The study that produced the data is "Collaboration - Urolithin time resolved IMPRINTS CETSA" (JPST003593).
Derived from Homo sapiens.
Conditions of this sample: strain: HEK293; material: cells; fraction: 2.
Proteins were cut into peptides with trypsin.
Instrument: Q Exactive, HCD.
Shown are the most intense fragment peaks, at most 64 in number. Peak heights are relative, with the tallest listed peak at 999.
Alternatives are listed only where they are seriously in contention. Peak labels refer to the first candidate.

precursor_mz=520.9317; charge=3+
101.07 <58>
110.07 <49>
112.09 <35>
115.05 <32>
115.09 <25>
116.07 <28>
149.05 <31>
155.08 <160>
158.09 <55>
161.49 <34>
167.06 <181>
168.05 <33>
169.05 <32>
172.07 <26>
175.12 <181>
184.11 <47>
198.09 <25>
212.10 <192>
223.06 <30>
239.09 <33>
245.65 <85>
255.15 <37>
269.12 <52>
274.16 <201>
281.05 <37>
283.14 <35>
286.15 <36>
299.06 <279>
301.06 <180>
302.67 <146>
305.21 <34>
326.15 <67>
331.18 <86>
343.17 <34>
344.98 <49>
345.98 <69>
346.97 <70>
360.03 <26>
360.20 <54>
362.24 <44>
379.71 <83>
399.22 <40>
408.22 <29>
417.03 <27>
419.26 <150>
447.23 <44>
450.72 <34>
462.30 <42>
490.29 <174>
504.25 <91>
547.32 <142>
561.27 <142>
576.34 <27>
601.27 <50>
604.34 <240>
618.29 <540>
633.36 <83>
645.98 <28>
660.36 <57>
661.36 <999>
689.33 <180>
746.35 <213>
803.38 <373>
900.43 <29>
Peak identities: immonium Q (101.07) | immonium R-NH3 (112.09) | int GG (115.05) | int GP (155.08) | y1-NH3 (158.09) | int GGG (172.07) | y1 (175.12) | int GGP (212.10) | int GGGP (269.12) | int PGGA (283.14) | y2-NH3 (286.15) | intact tag (305.21) | y3-NH3 (343.17) | y3 (360.20) | b1 (362.24) | b2 (419.26) | y4 (447.23) | y11++ (450.72) | a3 (462.30) | b3 (490.29) | y5 (504.25) | b4 (547.32) | y6 (561.27) | a5 (576.34) | y7-NH3 (601.27) | b5 (604.34) | y7 (618.29) | a6 (633.36) | b6 (661.36) | y8 (689.33) | y9 (746.35) | y10 (803.38) | y11 (900.43)
First choice: [+304.2071]-GGAGGGPGGAGGGSGQR
Estimated probability: 99%
Also possible: -
PTMs: a TMTpro tag on the N-terminus
Formula: C55[13C]7H102N22[15N]2O23
Precursor mass error: +0.5 ppm
Intensity explained: 68%
Source protein: Phosphofurin acidic cluster sorting protein 1 (PACS1, Q6VY07)
Residues: 5-21
Order not fixed by the main ion series: G15-Q16